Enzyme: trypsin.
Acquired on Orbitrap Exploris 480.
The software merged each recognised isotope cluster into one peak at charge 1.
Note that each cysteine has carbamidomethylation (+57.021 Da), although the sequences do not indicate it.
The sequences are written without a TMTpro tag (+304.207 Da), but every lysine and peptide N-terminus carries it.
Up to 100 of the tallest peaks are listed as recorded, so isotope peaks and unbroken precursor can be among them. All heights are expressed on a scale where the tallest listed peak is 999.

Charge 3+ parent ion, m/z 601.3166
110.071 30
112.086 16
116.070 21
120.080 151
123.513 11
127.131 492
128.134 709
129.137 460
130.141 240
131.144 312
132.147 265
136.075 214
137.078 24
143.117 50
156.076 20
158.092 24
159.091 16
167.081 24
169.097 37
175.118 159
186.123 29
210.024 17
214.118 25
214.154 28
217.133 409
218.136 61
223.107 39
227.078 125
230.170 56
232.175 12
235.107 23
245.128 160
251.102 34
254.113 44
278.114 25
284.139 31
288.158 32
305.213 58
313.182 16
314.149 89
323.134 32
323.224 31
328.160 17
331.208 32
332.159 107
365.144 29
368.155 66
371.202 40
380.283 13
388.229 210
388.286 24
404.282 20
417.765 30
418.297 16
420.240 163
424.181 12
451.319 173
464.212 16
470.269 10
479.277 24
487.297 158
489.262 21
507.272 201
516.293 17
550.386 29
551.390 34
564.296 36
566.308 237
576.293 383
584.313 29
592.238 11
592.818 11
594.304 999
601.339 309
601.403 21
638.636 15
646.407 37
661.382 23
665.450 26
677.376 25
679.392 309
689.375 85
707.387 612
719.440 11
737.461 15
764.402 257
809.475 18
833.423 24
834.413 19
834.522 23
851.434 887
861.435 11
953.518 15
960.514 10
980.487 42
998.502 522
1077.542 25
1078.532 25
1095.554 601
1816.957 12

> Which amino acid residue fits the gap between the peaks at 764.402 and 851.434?
It works out to 87.032, which fits serine (S) (residue mass 87.032).

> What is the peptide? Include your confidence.
1. DSSIPFSYNVGGVR (prob. 99%)

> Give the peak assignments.
ion	m/z
y1+	175.118
y3+	331.208
y4+	388.229
y5+	487.297
y7+	764.402
y8+	851.434
y9+	998.502
y10+	1095.554
b1+	420.240
b2+	507.272
b3+	594.304
b4+	707.387
y1-NH3+	158.092
y4-NH3+	371.202
y5-NH3+	470.269
y6-NH3+	584.313
y8-H2O+	833.423
y8-NH3+	834.413
y9-H2O+	980.487
y10-H2O+	1077.542
y10-NH3+	1078.532
b2-H2O+	489.262
b3-H2O+	576.293
b4-H2O+	689.375
a2+	479.277
a3+	566.308
a4+	679.392
internal-NV-CO	186.123
internal-NV	214.118
internal-PF-CO	217.133
internal-SY-CO	223.107
internal-FS	235.107
internal-PF	245.128
internal-SY	251.102
internal-YN	278.114
internal-PFS-H2O	314.149
internal-NVGG	328.160
internal-PFS	332.159
internal-SYN	365.144
internal-SYNV	464.212
imm R-NH3	112.086
imm F	120.080
imm Y	136.075
cleaved tag	305.213
reporter	127.131
reporter	128.134
reporter	129.137
reporter	130.141
reporter	131.144
reporter	132.147
imm Y M+1	137.078
internal-PF-CO M+1	218.136

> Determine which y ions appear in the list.
y1, y3, y4, y5, y7, y8, y9 and y10.

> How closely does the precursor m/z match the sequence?
Using the theoretical m/z of 601.3183, one obtains an error of -2.8 ppm.